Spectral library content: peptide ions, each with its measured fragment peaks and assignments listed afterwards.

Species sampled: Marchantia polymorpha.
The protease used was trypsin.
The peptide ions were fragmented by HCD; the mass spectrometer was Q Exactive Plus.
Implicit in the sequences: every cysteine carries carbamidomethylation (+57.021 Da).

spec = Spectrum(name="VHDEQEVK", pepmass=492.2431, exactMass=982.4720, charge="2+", mz_values=[101.071, 102.055, 104.071, 110.071, 115.954, 118.610, 122.081, 129.102, 130.086, 141.066, 141.145, 147.113, 164.118, 166.061, 167.056, 175.117, 189.530, 198.134, 209.139, 210.663, 211.105, 213.646, 220.107, 225.041, 228.169, 237.134, 239.094, 245.077, 246.181, 253.092, 258.108, 267.390, 295.102, 299.062, 305.157, 306.159, 328.191, 352.161, 357.175, 357.215, 373.138, 375.223, 417.377, 433.705, 434.200, 434.697, 442.645, 442.708, 474.730, 483.232, 502.174, 609.258, 614.311, 632.323, 639.238, 710.306, 720.287, 738.301, 747.351, 837.363, 884.401, 927.391], intensity_values=[4, 3, 3, 22, 2, 3, 7, 16, 14, 2, 2, 28, 4, 31, 2, 2, 2, 2, 14, 3, 3, 2, 17, 2, 3, 43, 3, 3, 28, 6, 4, 2, 4, 3, 3, 3, 2, 5, 3, 2, 3, 3, 2, 3, 3, 6, 4, 100, 5, 4, 12, 7, 3, 7, 13, 5, 3, 27, 60, 3, 8, 2], ion=["immonium Q", "immonium E", "", "immonium H", "", "", "", "y(1)-H2O", "y(1)-NH3", "", "", "y(1)", "", "", "", "", "", "", "a(2)", "", "", "", "", "", "y(2)-H2O", "b(2)", "", "internal-DE", "y(2)", "internal-HD", "internal-EQ", "", "", "", "", "", "", "b(3)", "internal-QEV", "y(3)-H2O", "internal-DEQ", "y(3)", "", "y(7)-H2O²⁺", "", "", "", "y(7)²⁺", "", "p-H2O²⁺", "internal-DEQE", "b(5)", "y(5)-H2O", "y(5)", "", "a(6)", "b(6)-H2O", "b(6)", "y(6)", "", "y(7)", ""])
Certainty: 99%

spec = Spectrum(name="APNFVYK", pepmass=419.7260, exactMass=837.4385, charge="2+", mz_values=[102.055, 110.071, 115.087, 120.081, 129.102, 130.086, 136.076, 141.102, 143.081, 143.117, 147.113, 149.023, 152.070, 167.081, 169.097, 173.128, 175.119, 180.066, 184.108, 185.165, 191.117, 193.097, 199.180, 201.123, 207.112, 209.091, 212.103, 215.139, 230.076, 242.136, 243.134, 251.102, 260.197, 262.117, 272.171, 288.202, 292.165, 310.175, 343.160, 358.251, 359.170, 361.186, 375.692, 384.208, 409.248, 411.250, 413.216, 413.875, 458.237, 483.266, 489.266, 494.272, 556.316, 566.256, 596.346, 602.349, 610.254, 611.256, 653.323, 670.355, 674.417, 724.338, 767.411, 768.405], intensity_values=[11, 10, 6, 28, 50, 29, 89, 30, 6, 9, 46, 22, 16, 6, 13, 10, 33, 8, 6, 6, 8, 7, 13, 9, 5, 30, 23, 15, 7, 7, 20, 9, 8, 11, 33, 9, 6, 40, 11, 6, 22, 16, 15, 100, 13, 8, 7, 6, 12, 26, 12, 6, 21, 23, 7, 19, 7, 10, 7, 42, 9, 12, 21, 6], ion=["", "", "", "immonium F", "y(1)-H2O", "y(1)-NH3", "immonium Y", "a(2)", "", "", "y(1)", "", "", "", "b(2)", "", "", "", "internal-PN-CO", "", "", "", "", "", "", "", "internal-PN", "", "", "", "", "", "", "internal-NF", "", "", "y(2)-H2O", "y(2)", "", "", "internal-PNF", "internal-NFV", "y(6)-NH3²⁺", "y(6)²⁺", "y(3)", "", "", "", "internal-PNFV", "", "", "", "y(4)", "", "", "", "", "", "y(5)-NH3", "y(5)", "", "", "y(6)", ""])
Certainty: 99%